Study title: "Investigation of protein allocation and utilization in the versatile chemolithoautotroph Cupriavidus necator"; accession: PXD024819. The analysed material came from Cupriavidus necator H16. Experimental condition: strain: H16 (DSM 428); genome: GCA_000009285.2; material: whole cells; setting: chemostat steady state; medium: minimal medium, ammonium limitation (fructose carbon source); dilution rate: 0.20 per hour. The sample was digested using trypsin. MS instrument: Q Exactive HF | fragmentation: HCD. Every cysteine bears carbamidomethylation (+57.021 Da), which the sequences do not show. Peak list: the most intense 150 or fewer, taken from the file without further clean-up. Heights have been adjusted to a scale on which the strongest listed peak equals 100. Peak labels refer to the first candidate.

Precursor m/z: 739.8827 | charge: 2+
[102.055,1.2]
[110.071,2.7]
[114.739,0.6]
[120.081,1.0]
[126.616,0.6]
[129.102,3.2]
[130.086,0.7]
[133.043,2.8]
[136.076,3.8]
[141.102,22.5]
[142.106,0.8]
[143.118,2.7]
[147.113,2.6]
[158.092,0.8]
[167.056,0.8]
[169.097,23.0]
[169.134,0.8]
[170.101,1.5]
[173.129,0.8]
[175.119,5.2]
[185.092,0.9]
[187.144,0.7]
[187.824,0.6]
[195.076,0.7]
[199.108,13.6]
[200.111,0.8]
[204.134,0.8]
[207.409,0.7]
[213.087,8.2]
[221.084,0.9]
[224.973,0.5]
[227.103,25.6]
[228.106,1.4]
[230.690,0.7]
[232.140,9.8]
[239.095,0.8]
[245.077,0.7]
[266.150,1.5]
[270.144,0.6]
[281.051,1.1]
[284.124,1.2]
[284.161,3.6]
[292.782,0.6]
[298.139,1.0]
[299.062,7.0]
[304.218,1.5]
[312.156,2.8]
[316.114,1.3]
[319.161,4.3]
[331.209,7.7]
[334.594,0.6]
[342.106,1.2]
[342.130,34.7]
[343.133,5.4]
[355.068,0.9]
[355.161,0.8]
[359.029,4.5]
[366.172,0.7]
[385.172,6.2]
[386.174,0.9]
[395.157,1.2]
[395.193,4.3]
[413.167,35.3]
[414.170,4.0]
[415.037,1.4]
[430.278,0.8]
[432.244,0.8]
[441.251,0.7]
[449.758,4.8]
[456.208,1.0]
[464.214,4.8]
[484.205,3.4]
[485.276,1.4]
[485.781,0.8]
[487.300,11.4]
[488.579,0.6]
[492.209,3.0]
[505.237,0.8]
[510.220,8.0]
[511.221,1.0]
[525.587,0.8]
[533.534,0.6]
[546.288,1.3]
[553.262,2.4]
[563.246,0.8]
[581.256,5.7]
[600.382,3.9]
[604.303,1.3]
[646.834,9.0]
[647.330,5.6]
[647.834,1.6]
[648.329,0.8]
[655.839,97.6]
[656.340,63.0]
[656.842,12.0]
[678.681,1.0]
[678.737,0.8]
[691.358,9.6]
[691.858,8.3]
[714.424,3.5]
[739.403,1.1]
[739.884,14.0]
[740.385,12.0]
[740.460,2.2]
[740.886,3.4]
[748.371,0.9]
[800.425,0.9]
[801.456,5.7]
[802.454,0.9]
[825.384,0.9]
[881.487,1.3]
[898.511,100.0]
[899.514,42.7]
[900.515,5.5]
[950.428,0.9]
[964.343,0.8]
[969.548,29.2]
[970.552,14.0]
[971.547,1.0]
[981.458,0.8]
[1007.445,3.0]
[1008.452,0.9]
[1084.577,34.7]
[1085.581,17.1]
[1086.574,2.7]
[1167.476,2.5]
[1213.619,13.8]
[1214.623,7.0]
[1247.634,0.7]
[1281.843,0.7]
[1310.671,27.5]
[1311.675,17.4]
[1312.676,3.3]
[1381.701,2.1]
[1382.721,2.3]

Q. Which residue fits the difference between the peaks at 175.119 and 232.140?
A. The gap comes to 57.021. The residue that fits is glycine (G), residue mass 57.021.

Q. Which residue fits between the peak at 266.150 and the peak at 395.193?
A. The spacing of 129.043 matches glutamate (E), whose residue mass is 129.043.

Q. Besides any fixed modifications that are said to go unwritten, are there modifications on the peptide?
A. No modifications to list.

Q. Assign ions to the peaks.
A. 175.119: y1 +R | 232.140: y2 +G | 331.209: y3 +V | 430.278: y4 +V | 487.300: y5 +G | 600.382: y6 +L | 714.424: y7 +N | 801.456: y8 +S | 898.511: y9 +P | 449.758: y9^2+ | 969.548: y10 +A | 485.276: y10^2+ | 1084.577: y11 +D | 1213.619: y12 +E | 1310.671: y13 +P | 655.839: y13^2+ | 1381.701: y14 +A | 691.358: y14^2+ | 169.097: b2 +PA | 266.150: b3 +P | 395.193: b4 +E | 510.220: b5 +D | 581.256: b6 +A | 1247.634: b13 | 158.092: y1-NH3 | 881.487: y9-NH3 | 646.834: y13-H2O^2+ | 492.209: b5-H2O | 563.246: b6-H2O | 141.102: a2 | 553.262: a6 | 739.884: precursor^2+ | 185.092: internal PS | 199.108: internal PE-CO | 227.103: internal PE | 245.077: internal ED | 284.124: internal DAP | 298.139: internal APE | 316.114: internal EDA | 342.130: internal PED | 413.167: internal APED | 102.055: immonium E | 142.106: a2 iso1 | 170.101: b2 iso1 | 200.111: internal PE-CO iso1 | 228.106: internal PE iso1 | 343.133: internal PED iso1 | 414.170: internal APED iso1 | 485.781: y10^2+ iso1 | 511.221: b5 iso1 | 647.330: y13-H2O^2+ iso1 | 647.834: y13-H2O^2+ iso2 | 656.340: y13^2+ iso1 | 656.842: y13^2+ iso2 | 691.858: y14^2+ iso1 | 740.385: precursor^2+ iso1 | 740.886: precursor^2+ iso2 | 802.454: y8 iso1 | 899.514: y9 iso1 | 900.515: y9 iso2 | 970.552: y10 iso1 | 971.547: y10 iso2 | 1085.581: y11 iso1 | 1214.623: y12 iso1 | 1311.675: y13 iso1 | 1312.676: y13 iso2

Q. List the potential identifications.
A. {"PAPEDAPSNLGVVGR": "firm, 99%"}